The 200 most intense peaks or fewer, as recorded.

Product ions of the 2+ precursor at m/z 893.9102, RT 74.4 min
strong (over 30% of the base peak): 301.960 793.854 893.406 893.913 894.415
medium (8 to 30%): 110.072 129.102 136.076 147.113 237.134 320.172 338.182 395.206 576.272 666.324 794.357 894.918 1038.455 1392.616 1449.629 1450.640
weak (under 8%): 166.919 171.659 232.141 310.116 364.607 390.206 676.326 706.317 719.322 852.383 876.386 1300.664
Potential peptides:
1. LSHGPEQWADEFASGR [confident, 99%]
Calculated monoisotopic mass: 1785.8071 Da; Precursor mass error: -0.7 ppm; Explained intensity: 63%; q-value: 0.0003; Precursor neutral mass: 1785.806 Da; Order taken from the database: L1-S2, P5-Q7, A9-D10, E11-F12, A13-S14, G15-R16
Annotation:
imm(H) 110.072
y2 232.141
b3-H2O 320.172
b3 338.182
y4 390.206
b4 395.206
y6 666.324
y14^2 793.854
y14^2+i 794.357
y8 852.383
parent^2 893.913
parent^2+i 894.415
parent^2+2i 894.918
y9 1038.455
y12 1392.616
y13 1449.629
y13+i 1450.640

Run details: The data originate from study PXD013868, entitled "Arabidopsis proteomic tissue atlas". The sample material stems from Arabidopsis thaliana. Sample conditions: strain: Columbia-0; genotype: wild type. Digestion enzyme: trypsin. Instrument: Q Exactive HF; fragmentation: HCD.